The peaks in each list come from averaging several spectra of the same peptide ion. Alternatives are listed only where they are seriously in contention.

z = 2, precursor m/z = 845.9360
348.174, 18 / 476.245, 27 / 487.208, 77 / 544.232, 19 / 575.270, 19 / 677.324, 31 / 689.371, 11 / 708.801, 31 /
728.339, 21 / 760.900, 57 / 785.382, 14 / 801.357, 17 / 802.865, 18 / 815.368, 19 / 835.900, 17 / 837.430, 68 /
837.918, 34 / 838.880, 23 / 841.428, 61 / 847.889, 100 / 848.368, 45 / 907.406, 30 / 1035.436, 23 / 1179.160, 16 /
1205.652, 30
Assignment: KADGN[+0.9840]GALIAEQVFEK - 90%
Calculated monoisotopic mass: 1689.8574 Da; Backbone bonds with an ion: 4 of 15
Peak identities: 487.208 (b5) | 544.232 (b6) | 728.339 (b8) | 841.428 (b9) | 837.430 (precursor-NH3++) | 837.918 (precursor-NH3++ isotope)

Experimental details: The sample material stems from Zea mays. Fragmentation type: CID.